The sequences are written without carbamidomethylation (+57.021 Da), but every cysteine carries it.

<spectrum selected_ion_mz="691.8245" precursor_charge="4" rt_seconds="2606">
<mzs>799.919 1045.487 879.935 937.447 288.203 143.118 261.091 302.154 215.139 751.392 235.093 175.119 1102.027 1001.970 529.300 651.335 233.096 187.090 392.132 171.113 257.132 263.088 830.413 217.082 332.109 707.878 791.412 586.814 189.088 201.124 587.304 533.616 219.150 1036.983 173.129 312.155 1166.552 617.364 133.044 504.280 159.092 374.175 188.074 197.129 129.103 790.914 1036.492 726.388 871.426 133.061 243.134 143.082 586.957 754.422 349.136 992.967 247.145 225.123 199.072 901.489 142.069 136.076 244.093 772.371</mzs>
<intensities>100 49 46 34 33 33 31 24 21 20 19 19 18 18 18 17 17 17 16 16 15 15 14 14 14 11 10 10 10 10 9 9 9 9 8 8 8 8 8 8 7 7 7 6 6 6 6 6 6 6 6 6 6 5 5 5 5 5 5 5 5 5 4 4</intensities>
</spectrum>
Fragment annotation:
y1 175.119
y2 288.203
y4 504.280
y5 617.364
y6 754.422
y7 901.489
y8^2 529.300
y9^2 586.814
y10^2 651.335
y11^2 707.878
y12^2 751.392
y13^2 799.919
y13^3 533.616
y14^2 879.935
y14^3 586.957
y15^2 937.447
y16^2 1001.970
y17^2 1045.487
y18^2 1102.027
y19^2 1166.552
b2 171.113
b3 302.154
y13-18^2 790.914
y13-17^2 791.412
y14-17^2 871.426
y16-18^2 992.967
y17-17^2 1036.983
a2 143.118
internal LS-28 173.129
internal SE-28 189.088
internal SE-18 199.072
internal LS 201.124
internal EL-28 215.139
internal SE 217.082
internal EL-18 225.123
internal ME-28 233.096
internal MM-28 235.093
internal EL 243.134
internal ME 261.091
internal MM 263.088
internal SED 332.109
internal MEL 374.175
internal MME 392.132
immonium C(cam) 133.044
Peptide candidates: {"GLMMELSEDCPSIQ[+0.9840]DRFHLSEIR": "very strong, 98%"}
Mods: deamidation on Q14
Molecular formula: C116H186N32O40S3
Calculated monoisotopic mass: 2763.2666 Da
Error: +0.8 ppm
Matched intensity: 83%
Protein: Gamma-crystallin C (CRYGC, P07315)
Location: 100-122
Organism: Homo sapiens
Order taken from the database: G1-L2, S20-E21

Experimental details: Sample: Homo sapiens. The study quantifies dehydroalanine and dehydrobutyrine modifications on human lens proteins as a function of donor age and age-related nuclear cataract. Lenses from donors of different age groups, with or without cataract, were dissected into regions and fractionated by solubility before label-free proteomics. Sample details: material: lens fiber cells; extract: urea-soluble fraction. Digestion was done with trypsin. MS instrument: Q Exactive | fragmentation: HCD.